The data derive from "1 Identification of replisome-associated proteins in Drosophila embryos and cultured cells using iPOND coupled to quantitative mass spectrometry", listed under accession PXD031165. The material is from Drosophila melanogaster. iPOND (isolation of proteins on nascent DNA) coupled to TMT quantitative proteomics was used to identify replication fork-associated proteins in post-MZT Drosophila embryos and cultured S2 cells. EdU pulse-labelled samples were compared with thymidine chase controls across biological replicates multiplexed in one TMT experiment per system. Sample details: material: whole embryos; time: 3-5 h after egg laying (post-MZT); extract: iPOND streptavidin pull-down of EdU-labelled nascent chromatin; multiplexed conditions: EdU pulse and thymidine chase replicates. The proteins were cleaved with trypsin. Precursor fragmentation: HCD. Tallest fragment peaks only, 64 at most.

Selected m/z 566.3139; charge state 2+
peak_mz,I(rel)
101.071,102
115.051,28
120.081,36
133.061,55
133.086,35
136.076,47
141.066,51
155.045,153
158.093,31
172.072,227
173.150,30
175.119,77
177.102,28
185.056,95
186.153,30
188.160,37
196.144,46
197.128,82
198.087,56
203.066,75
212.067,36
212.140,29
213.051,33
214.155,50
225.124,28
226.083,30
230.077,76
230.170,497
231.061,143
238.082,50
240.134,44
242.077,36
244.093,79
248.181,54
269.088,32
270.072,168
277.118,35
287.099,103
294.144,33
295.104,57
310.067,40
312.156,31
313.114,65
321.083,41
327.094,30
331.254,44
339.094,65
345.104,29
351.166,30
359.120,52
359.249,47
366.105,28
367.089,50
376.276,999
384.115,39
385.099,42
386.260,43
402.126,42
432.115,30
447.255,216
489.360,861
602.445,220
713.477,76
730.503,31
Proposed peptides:
  GNDDQLLK[TMT6plex] (prob. 0.99)
Modifications: a TMT 6/10/11-plex tag on K8 | Calculated monoisotopic mass: 1130.6134 Da | Mass error: -0.2 ppm | Source protein: COP9 signalosome complex subunit 8 (CSN8, Q7KTH8) | Residues whose order the peaks leave open: G1-N2
Explained peaks: 376.276 -> y1 +K[TMT6plex] | 489.360 -> y2 +L | 602.445 -> y3 +L | 730.503 -> y4 +Q | 172.072 -> b2 +GN | 287.099 -> b3 +D | 402.126 -> b4 +D | 359.249 -> y1-NH3 | 713.477 -> y4-NH3 | 155.045 -> b2-NH3 | 269.088 -> b3-H2O | 270.072 -> b3-NH3 | 384.115 -> b4-H2O | 385.099 -> b4-NH3 | 203.066 -> internal DD-CO | 230.077 -> internal ND | 231.061 -> internal DD | 244.093 -> internal DQ | 345.104 -> internal NDD | 359.120 -> internal DDQ | 101.071 -> imm(Q) | 230.170 -> cleaved tag